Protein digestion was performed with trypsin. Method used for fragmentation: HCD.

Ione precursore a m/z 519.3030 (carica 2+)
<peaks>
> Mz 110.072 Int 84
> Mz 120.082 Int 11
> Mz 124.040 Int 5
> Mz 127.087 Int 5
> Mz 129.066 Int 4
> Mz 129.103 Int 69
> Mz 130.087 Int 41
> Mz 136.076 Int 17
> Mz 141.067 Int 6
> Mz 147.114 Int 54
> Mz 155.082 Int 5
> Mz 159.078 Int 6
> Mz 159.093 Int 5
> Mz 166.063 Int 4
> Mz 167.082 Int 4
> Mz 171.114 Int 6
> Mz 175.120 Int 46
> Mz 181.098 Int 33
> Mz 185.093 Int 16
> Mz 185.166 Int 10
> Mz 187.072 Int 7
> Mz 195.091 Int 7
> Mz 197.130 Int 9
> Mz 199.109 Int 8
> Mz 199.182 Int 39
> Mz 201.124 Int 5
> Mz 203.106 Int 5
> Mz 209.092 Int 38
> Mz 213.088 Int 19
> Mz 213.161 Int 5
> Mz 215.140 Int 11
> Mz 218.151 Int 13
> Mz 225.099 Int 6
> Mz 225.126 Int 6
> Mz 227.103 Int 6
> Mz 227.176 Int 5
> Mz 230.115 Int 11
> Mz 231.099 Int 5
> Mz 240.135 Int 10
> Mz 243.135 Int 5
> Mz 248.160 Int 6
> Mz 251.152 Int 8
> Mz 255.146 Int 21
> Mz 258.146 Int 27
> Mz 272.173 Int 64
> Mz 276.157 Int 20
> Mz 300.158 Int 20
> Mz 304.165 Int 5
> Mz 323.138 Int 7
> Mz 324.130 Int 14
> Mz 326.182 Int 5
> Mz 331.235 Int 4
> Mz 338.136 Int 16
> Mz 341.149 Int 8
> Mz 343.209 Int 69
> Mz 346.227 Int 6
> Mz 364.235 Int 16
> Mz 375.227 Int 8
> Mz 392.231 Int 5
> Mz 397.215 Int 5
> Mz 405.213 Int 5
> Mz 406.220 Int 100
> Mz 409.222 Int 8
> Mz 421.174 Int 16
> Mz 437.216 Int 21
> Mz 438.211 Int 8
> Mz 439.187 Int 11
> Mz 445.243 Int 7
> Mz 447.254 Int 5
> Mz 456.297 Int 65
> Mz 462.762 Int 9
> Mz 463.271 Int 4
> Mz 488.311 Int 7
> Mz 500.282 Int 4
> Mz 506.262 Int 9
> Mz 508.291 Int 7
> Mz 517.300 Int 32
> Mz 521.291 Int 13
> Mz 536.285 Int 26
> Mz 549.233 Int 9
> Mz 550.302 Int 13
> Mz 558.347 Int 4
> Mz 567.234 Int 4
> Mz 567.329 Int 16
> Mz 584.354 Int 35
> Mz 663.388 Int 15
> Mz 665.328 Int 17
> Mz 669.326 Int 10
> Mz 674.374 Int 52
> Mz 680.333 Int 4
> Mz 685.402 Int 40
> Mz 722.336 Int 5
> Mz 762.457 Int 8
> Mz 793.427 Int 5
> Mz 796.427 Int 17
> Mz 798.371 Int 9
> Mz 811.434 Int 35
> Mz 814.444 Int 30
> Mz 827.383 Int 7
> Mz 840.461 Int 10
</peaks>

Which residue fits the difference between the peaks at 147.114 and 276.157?
The match is glutamate (E): gap 129.043, residue mass 129.043.

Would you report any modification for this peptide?
No modification to report.

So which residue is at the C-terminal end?
K, lysine.

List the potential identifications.
LLHGELVEK
Assignment confidence: 0.99

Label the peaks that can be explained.
110.072: imm H
129.103: y1-18
130.087: y1-17
147.114: y1
199.182: a2
227.176: b2
258.146: y2-18
276.157: y2
300.158: int GEL
324.130: int HGE
346.227: b3-18
364.235: b3
375.227: y3
397.215: y7-18^2+
406.220: y7^2+
437.216: int LHGE
462.762: y8^2+
488.311: y4
550.302: b5
663.388: b6
674.374: y6
762.457: b7
793.427: y7-18
811.434: y7

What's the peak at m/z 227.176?
The peak at m/z 227.176 is b2: the first 2 residues (LL), charge 1+.

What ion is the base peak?
The peak at m/z 406.220 is assigned to y7^2+, which represents the last 7 residues (HGELVEK), charge 2+.

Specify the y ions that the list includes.
y1, y2, y3, y4, y6, y7 and y8.